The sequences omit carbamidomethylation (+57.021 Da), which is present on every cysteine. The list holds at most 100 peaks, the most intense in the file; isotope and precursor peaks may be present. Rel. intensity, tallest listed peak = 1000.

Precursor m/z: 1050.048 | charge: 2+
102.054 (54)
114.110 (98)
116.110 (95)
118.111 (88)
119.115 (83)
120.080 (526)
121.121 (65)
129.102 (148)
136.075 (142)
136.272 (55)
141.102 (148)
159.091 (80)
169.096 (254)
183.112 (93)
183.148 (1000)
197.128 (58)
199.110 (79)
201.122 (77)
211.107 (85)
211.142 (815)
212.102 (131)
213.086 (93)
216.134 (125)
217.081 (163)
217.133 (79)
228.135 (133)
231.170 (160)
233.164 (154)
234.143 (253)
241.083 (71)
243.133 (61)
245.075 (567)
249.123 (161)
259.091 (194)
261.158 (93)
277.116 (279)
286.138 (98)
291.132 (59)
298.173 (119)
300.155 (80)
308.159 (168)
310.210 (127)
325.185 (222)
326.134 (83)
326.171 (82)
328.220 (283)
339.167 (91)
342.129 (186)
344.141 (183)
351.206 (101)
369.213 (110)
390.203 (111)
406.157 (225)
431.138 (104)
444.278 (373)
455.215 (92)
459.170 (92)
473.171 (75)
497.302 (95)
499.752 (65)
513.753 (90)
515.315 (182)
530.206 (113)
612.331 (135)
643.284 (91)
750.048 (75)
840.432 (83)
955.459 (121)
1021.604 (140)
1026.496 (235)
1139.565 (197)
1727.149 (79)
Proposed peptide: APLSKDEVDALFEELNPLV
Probability correct: 0.99
Other possibilities: none in contention
Modifications: none | Theoretical neutral mass: 2098.0834 Da | Matched intensity: 32% | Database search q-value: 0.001 | Protein match: Myoglobin (CSKR_112293, Q8T6J8) | Residues: 2-20 | Species: Clonorchis sinensis | Specificity: one end was not made by the enzyme | Order not shown by the fragments: A1-P2, L3-S4, E7-V8, F12-N16, L18-V19
Peak identities:
102.054 → Imm-E
120.080 → Imm-F
141.102 → a2
169.096 → b2
231.170 → y2
286.138 → int. VDA
298.173 → int. PLS
300.155 → int. DAL
310.210 → y3-H2O
325.185 → int. LNP
328.220 → y3
344.141 → int. DEV
351.206 → b4-H2O
369.213 → b4
406.157 → int. FEE
459.170 → int. DEVD
497.302 → b5
513.753 → b10(2+)
612.331 → b6
840.432 → b8
955.459 → b9
1026.496 → b10
1139.565 → b11

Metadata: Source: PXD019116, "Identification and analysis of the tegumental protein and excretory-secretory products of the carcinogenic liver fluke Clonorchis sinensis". Species listed for the study: Rattus norvegicus and Clonorchis sinensis. Protein digestion was performed with trypsin. For these measurements the instrument was LTQ Orbitrap Elite.